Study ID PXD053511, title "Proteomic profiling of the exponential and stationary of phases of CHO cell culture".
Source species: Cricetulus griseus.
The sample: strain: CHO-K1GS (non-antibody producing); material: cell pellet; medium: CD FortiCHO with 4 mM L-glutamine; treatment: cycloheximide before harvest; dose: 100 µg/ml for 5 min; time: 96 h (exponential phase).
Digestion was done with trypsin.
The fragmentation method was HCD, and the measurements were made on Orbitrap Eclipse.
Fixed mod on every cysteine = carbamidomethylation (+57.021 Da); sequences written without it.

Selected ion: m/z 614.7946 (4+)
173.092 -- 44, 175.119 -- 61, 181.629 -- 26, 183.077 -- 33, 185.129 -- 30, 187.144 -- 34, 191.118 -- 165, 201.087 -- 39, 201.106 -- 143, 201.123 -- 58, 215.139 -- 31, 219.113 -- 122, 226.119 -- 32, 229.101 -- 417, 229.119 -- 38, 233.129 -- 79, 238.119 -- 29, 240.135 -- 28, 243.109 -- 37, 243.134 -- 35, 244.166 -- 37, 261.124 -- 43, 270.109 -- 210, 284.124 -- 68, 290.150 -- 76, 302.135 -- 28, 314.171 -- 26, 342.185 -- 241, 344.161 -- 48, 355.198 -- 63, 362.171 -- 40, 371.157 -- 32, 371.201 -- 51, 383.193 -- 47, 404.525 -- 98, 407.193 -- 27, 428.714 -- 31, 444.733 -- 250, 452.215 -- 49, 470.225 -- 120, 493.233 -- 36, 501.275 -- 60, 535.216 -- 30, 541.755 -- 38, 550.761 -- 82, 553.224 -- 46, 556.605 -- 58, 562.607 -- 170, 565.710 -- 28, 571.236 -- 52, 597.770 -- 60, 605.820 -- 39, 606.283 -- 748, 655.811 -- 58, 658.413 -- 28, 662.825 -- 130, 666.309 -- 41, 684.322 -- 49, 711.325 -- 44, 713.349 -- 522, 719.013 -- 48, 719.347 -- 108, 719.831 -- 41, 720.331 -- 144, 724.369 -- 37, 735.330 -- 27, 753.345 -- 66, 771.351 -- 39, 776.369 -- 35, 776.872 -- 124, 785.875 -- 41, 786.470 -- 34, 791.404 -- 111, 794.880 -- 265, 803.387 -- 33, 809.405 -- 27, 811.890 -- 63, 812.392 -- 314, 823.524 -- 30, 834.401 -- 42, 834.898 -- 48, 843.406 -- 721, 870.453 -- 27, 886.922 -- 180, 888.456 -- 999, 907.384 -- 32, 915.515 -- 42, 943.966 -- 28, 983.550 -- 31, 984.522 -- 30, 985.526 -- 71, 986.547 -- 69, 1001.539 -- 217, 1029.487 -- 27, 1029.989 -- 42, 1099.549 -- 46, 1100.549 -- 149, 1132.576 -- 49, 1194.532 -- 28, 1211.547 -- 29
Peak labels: 175.119 is y1 +R; 371.201 is y5++; 428.714 is y6++ +D; 493.233 is y7++ +E; 606.283 is y9++ +PE; 404.525 is y9+++; 662.825 is y10++ +I; 713.349 is y11++ +T; 794.880 is y12++ +Y; 843.406 is y13++ +P; 562.607 is y13+++; 886.922 is y14++ +S; 1029.487 is y17++ +GDI; 719.013 is y18+++ +P; 776.369 is y20+++ +AT; 201.087 is b2 +EA; 302.135 is b3 +T; 571.236 is b6 +PGD; 684.322 is b7 +I; 771.351 is b8 +S; 724.369 is y5-NH3; 1194.532 is y9-NH3; 597.770 is y9-NH3++; 785.875 is y12-H2O++; 834.401 is y13-H2O++; 834.898 is y13-NH3++; 183.077 is b2-H2O; 284.124 is b3-H2O; 553.224 is b6-H2O; 666.309 is b7-H2O; 753.345 is b8-H2O; 173.092 is a2; 270.109 is PGD internal; 344.161 is PYT-H2O internal; 362.171 is PYT internal; 371.157 is TPGD internal; 383.193 is PGDI internal; 470.225 is PGDIS internal; 719.347 is y18+++ M+1; 1029.989 is y17++ M+1
Peptide call: EATPGDISPYTIPEEDRHCIR [99%]
PTMs: only the fixed ones
Elemental formula: C104H162N30O37S
Monoisotopic mass: 2455.1438 Da
Error: +2.2 ppm
Backbone bonds with an ion: 15 of 20
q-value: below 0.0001
Order taken from the database: G5-D6, P13-E14, R17-I20